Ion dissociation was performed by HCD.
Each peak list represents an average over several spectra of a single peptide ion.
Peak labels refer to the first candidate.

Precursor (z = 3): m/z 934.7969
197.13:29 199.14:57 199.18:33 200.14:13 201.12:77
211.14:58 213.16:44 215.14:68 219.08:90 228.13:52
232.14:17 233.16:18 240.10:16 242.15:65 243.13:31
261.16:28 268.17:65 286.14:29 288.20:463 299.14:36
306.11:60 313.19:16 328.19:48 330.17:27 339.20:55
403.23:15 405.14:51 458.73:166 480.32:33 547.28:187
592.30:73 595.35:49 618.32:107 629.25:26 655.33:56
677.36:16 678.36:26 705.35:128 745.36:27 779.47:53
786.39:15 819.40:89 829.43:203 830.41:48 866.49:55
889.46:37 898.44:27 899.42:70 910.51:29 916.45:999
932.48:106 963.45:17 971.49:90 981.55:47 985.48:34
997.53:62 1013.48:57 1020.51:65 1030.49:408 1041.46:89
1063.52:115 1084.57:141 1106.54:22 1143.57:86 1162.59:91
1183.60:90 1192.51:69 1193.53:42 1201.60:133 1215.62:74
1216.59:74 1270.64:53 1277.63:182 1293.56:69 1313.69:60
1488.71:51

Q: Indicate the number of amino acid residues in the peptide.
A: Length: 27 residues.

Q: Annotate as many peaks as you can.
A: 288.20 [y2+]; 403.23 [y3+]; 547.28 [y5+]; 618.32 [y6+]; 705.35 [y7+]; 819.40 [y8+]; 916.45 [y9+]; 458.73 [y9++]; 1030.49 [y10+]; 1143.57 [y11+]; 1313.69 [y13+]; 219.08 [b2+]; 306.11 [b3+]; 745.36 [b14++]; 830.41 [b16++]; 898.44 [y9-H2O+]; 899.42 [y9-NH3+]; 1013.48 [y10-NH3+]; 200.14 [internal-LN-CO]; 228.13 [internal-LN]; 268.17 [internal-PAV]; 286.14 [internal-DLG]; 299.14 [internal-PNS]; 405.14 [internal-MASD]

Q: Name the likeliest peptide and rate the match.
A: SMSPAVEK[Propionamide]AIMASDLGLNPNSAGSDIR (0.99)

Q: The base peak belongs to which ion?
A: m/z 916.45 corresponds to y9+, i.e. the last 9 residues (PNSAGSDIR), charge 1+.

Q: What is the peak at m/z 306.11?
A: m/z 306.11, ion b3+, the first 3 residues (SMS), charge 1+.

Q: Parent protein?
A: Ribosome-recycling factor (frr, P0A805), residues 73 to 99.

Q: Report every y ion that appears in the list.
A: y2, y3, y5, y6, y7, y8, y9, y10, y11 and y13.